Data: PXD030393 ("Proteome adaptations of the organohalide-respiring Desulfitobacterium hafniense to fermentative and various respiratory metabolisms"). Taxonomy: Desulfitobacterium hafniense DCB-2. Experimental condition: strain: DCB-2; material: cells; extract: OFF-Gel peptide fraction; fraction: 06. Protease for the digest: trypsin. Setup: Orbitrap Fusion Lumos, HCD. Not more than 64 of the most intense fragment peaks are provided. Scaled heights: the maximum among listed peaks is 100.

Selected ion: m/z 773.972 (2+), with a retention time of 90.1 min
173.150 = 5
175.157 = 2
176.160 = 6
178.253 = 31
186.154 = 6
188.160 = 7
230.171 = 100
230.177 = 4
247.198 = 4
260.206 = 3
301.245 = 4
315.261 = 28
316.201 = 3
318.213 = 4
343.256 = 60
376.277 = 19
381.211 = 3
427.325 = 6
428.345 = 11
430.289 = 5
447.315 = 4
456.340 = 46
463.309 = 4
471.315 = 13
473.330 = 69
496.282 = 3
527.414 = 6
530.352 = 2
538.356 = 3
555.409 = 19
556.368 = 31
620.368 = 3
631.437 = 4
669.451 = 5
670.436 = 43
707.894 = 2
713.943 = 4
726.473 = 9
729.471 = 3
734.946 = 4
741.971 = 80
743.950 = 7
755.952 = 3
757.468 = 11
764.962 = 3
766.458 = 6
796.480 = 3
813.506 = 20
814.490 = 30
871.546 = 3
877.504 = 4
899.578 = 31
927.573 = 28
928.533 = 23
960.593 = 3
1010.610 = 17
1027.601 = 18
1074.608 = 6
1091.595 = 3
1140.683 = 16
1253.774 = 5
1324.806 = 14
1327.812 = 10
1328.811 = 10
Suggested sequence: (tmt)-LIVDSGIM(ox)PK(tmt) - 99%
Mods: a TMT 6/10/11-plex tag on the N-terminus, oxidation on M8 and a TMT 6/10/11-plex tag on K10 | Chemical formula: C64[13C]8H125N13[15N]2O19S | Calculated mass: 1545.9206 Da | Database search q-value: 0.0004 | Protein match: phospholipase D (Dhaf_2987, B8FYT7) | Residues: 249-258 | Species: Desulfitobacterium hafniense | Precursor neutral mass: 1545.929 Da | Residues the ladder does not order: none
Peak identities:
- whole tag, 230.171
- a1, 315.261
- b1, 343.256
- y1, 376.277
- a2, 428.345
- b2, 456.340
- y2, 473.330
- a3, 527.414
- b3, 555.409
- y3-CH4SO, 556.368
- y3, 620.368
- y4-CH4SO, 669.451
- b4, 670.436
- y5-CH4SO, 726.473
- a5, 729.471
- p-CH4SO^2, 741.971
- b5, 757.468
- p-H2O^2, 764.962
- b6-H2O, 796.480
- y6-CH4SO, 813.506
- b6, 814.490
- y6, 877.504
- a7, 899.578
- b7, 927.573
- y7-CH4SO, 928.533
- b8-CH4SO, 1010.610
- y8-CH4SO, 1027.601
- b8, 1074.608
- y8, 1091.595
- y9-CH4SO, 1140.683